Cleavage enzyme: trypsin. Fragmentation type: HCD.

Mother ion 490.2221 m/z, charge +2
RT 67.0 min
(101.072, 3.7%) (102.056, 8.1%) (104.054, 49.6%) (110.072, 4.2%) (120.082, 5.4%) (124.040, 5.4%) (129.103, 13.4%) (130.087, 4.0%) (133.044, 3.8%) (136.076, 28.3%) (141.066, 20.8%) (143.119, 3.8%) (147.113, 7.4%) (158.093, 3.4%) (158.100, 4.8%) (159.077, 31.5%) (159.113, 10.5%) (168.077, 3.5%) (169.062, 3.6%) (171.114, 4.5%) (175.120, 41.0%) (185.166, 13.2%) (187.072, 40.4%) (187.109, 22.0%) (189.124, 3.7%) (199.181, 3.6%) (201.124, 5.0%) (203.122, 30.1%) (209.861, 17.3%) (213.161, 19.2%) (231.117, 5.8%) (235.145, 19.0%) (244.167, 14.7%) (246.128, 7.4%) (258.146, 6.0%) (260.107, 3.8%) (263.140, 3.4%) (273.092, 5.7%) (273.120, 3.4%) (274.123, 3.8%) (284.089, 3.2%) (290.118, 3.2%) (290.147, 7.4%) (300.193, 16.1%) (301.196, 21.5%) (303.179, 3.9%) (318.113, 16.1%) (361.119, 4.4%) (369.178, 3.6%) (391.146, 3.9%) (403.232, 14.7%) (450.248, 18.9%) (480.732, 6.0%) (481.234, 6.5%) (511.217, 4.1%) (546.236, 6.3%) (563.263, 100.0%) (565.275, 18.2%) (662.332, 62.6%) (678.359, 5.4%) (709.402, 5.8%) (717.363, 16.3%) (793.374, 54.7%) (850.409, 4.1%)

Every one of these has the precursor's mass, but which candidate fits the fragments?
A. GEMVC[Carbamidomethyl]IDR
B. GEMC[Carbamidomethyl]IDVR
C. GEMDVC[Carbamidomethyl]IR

A. b and y ion matches: 8 for A, 5 for B and 5 for C.

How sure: 99%
Fragment annotation:
102.056	imm(E)
104.054	imm(M)
133.044	imm(C(cam))
158.093	y1-NH3
159.077	a2
169.062	b2-H2O
175.120	y1
187.072	b2
203.122	internal-MV-CO
231.117	internal-MV
246.128	internal-C[Carbamidomethyl]I-CO
260.107	internal-VC[Carbamidomethyl]
273.120	y2-NH3
274.123	internal-C[Carbamidomethyl]I
290.118	a3
290.147	y2
318.113	b3
391.146	internal-MVC[Carbamidomethyl]
403.232	y3
546.236	y4-NH3
563.263	y4
662.332	y5
793.374	y6